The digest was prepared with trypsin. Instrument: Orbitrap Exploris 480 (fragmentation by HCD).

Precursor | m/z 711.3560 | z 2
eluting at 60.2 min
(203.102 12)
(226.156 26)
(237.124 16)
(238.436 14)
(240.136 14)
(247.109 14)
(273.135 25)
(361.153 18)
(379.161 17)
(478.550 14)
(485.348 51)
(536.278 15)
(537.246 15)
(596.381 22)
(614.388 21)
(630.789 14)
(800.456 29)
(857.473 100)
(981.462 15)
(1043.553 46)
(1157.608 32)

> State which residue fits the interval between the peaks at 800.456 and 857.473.
gap=57.017; residue=glycine (G); residue mass=57.021

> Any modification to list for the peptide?
None to report.

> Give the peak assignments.
485.35 [y4]; 614.39 [y5]; 800.46 [y7]; 857.47 [y8]; 1043.55 [y9]; 1157.61 [y10]; 379.16 [b3]; 596.38 [y5-H2O]; 247.11 [b2-H2O]; 361.15 [b3-H2O]; 237.12 [a2]; 226.16 [internal PK]

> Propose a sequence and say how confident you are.
YTNWGADEPKLK, probability 0.99

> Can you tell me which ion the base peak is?
m/z 857.473 corresponds to y8, i.e. the last 8 residues (GADEPKLK), charge 1+.